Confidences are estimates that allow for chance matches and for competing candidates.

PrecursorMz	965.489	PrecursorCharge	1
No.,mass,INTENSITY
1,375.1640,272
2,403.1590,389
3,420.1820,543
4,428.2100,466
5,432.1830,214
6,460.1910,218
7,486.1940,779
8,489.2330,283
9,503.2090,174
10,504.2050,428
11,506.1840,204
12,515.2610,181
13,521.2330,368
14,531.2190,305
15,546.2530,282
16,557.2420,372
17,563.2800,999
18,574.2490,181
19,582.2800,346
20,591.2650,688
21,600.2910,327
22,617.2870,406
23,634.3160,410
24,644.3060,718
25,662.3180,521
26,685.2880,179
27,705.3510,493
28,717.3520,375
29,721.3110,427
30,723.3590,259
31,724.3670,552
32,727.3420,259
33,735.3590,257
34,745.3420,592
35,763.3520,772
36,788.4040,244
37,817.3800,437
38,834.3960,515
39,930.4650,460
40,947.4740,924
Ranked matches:
- LEQGYATAL, very high, 99%
PTMs: none
Elemental formula: C43H68N10O15
Theoretical neutral mass: 964.4866 Da
Bond coverage: 6 of 8
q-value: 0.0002
Protein: Stabilin-1 (STAB1, Q9NY15)
Protein positions: 1659-1667
Precursor neutral mass: 964.482 Da
Identified fragments:
420.1820 int(QGYA)
428.2100 b4
563.2800 a5
574.2490 b5-NH3
591.2650 b5
634.3160 a6
644.3060 b6-H2O
662.3180 b6
705.3510 y7-H2O
723.3590 y7
735.3590 a7
745.3420 b7-H2O
763.3520 b7
817.3800 b8-NH3
834.3960 b8
947.4740 parent-H2O

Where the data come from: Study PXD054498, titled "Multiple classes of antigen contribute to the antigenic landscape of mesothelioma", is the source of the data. The sample was prepared from Homo sapiens. Conditions of this sample: material: pleural effusion cells; clinical group: epithelioid malignant pleural mesothelioma; extract: HLA class I peptides (W6/32 immunoprecipitation). The peptides were measured without protease digestion. MS instrument: Bruker Daltonics timsTOF series.